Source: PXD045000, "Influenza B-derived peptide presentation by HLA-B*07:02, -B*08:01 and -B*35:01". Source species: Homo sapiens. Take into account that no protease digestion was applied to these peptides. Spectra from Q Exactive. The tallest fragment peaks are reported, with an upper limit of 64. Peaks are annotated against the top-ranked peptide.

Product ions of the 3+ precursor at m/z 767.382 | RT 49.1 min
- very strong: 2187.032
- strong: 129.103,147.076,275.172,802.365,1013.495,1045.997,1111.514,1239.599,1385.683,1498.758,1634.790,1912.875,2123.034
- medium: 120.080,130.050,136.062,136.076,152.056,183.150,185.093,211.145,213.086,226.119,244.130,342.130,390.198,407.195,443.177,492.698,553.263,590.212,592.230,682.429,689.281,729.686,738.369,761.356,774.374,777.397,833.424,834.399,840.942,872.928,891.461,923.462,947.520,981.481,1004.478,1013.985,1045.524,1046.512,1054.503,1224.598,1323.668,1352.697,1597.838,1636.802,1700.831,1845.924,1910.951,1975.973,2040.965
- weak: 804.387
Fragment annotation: 147.076: y1 +Q; 275.172: y2 +K; 390.198: y3 +D; 553.263: y4 +Y; 1385.683: y11; 1498.758: y12 +I; 1597.838: y13 +V; 872.928: y14^2+ +M(+15.99); 1845.924: y15 +T; 923.462: y15^2+; 2187.032: y18 +PDE; 729.686: y18^3+; 211.145: b2 +IP; 802.365: b7; 1634.790: b14; 1910.951: b16 +LY; 1013.495: b17^2+ +D; 130.050: y1-17; 840.942: y14-64^2+; 891.461: y15-64^2+; 2123.034: y18-64; 738.369: b7-64; 1004.478: b17-18^2+; 183.150: a2; 774.374: a7; 185.093: internal PD-28; 213.086: internal PD; 244.130: internal DK; 342.130: internal PDE; 407.195: internal YDK; 443.177: internal PDET; 590.212: internal PDETM(+15.99); 689.281: internal PDETM(+15.99)V; 136.076: Y immonium
Top hit: IPDETM(+15.99)VIGNYRTQLYDKQ
Est. probability: 0.99
Modified residues: oxidation on M6
Chemical formula: C100H158N26O34S
Calculated monoisotopic mass: 2299.1154 Da
Intensity explained: 65%
Cleavages seen: 12 of 18
From protein: Transmembrane emp24 domain-containing protein 9 (TMED9, Q9BVK6)
Organism: Homo sapiens
Neutral mass: 2299.124 Da
Order not shown by the fragments: D3-E4, G9-Q14